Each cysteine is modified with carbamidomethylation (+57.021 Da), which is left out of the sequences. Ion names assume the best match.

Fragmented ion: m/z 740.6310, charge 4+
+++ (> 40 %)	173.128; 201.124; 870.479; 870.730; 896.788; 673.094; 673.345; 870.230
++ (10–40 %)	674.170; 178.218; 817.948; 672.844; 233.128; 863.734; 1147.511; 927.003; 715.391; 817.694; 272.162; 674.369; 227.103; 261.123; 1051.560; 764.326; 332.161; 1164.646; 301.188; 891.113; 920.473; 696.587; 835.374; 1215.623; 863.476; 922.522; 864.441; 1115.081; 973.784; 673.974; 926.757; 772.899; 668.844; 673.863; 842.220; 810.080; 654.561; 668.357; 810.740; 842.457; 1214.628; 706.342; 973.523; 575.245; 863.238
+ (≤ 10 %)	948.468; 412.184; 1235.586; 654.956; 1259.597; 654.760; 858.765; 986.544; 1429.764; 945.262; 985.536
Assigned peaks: {"922.52": "y8", "1051.56": "y9", "1164.65": "y10", "1429.76": "y12", "715.39": "y12 2+", "772.90": "y13 2+", "1115.08": "y19 2+", "1214.63": "y21 2+", "810.08": "y21 3+", "864.44": "y22 3+", "896.79": "y23 3+", "672.84": "y23 4+", "920.47": "y24 3+", "201.12": "b2", "272.16": "b3", "173.13": "a2", "332.16": "int(APY)", "575.25": "int(PYAQD)", "673.09": "y23 4+ M+1", "673.35": "y23 4+ M+2"}
Peptide call: SLAPYAQDAQEKLN[Deamidated]HQLEGLAFQMKK, probability 0.85
Explained intensity: 41% | Bond coverage: 10 of 25 | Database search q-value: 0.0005 | Residues the ladder does not order: S1-L2, A6-Q7, D8-L13, H15-Q16, G19-K26

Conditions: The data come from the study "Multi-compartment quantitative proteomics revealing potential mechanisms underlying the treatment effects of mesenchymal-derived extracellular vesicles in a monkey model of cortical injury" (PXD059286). Sample origin: Macaca mulatta. Conditions of this sample: material: depleted plasma; health: cortical injury of primary motor cortex; time: 14 days after injury (before second infusion). Proteolysis: trypsin. Tandem mass spectra were obtained on Orbitrap Fusion Lumos by means of HCD fragmentation.